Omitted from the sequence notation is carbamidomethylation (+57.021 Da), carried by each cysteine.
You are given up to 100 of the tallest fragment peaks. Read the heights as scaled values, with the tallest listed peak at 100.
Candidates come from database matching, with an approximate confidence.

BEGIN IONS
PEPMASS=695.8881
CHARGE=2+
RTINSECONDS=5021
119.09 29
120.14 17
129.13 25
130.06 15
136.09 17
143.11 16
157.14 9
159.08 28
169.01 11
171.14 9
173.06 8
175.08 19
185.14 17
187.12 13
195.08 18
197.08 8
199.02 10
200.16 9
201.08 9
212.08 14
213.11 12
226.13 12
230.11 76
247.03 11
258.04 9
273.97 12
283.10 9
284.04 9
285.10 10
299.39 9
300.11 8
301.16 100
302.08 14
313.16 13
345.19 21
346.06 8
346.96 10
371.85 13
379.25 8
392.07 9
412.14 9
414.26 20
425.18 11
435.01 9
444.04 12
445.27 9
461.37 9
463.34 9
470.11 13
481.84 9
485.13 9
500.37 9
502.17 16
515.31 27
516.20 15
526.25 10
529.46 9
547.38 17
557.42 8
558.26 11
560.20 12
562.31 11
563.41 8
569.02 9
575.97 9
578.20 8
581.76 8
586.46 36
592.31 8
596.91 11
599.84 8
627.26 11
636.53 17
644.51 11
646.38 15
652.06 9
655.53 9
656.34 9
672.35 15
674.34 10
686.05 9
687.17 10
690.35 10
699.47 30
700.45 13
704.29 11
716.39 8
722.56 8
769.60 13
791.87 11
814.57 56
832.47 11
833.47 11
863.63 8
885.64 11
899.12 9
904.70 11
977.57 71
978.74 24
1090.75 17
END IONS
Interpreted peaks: 301.16: b3, 230.11: b2, 977.57: y9, 814.57: y8, 586.46: y6, 699.47: y7, 515.31: y5, 978.74: y9 M+1, 345.19: y3, 414.26: b4, 175.08: y1, 1090.75: y10, 136.09: imm(Y), 212.08: b2-H2O, 700.45: y7 M+1, 560.20: b5-NH3, 674.34: b6-H2O, 687.17: parent-H2O++, 157.14: y1-H2O, 283.10: b3-H2O
Plausible peptides:
#1 TQALYDLAGIAVR	0.99
PTMs: none | Calculated monoisotopic mass: 1389.7616 Da | Error: +0.0 ppm | Bonds covered: 9 of 12 | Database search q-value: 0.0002

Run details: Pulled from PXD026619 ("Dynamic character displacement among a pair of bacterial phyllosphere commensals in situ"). Organisms in this study: Rhizobium sp. Leaf68 and Sphingomonas sp. Leaf257. Protease: trypsin. MS instrument: Orbitrap Fusion | fragmentation: HCD. The fragment scans are low resolution (about ±0.5 m/z).